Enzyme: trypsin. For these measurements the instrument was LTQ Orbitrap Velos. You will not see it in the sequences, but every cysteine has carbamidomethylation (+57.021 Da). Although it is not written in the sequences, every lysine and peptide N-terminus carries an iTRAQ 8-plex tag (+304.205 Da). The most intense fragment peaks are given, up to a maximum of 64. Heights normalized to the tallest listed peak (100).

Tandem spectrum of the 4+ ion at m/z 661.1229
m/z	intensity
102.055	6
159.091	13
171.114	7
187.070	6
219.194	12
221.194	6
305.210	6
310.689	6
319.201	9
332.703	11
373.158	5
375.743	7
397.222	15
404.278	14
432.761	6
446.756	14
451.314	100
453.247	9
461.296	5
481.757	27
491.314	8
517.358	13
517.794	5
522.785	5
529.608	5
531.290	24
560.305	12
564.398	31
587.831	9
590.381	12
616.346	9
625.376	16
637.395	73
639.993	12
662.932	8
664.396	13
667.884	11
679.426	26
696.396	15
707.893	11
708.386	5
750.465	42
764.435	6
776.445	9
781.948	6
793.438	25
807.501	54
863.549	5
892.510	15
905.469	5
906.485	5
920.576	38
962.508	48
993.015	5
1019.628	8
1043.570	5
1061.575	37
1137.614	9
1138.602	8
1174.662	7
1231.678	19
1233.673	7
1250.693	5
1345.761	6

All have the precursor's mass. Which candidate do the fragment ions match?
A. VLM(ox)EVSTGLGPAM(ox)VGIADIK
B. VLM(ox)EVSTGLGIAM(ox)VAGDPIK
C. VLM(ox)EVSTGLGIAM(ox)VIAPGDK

A. A count of matched b and y ions gives 17 for A, 11 for B and 10 for C.

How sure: 0.99
Ions assigned:
- 102.06: imm E
- 305.21: cleaved tag
- 375.74: y4++
- 404.28: b1
- 451.31: y1
- 517.36: b2
- 560.31: y19++++
- 564.40: y2
- 664.40: b3
- 667.88: y10++
- 679.43: y3
- 696.40: y11++
- 750.47: y4
- 793.44: b4
- 863.55: y5
- 892.51: b5
- 920.58: y6
- 1019.63: y7
- 1137.61: b8
- 1250.69: b9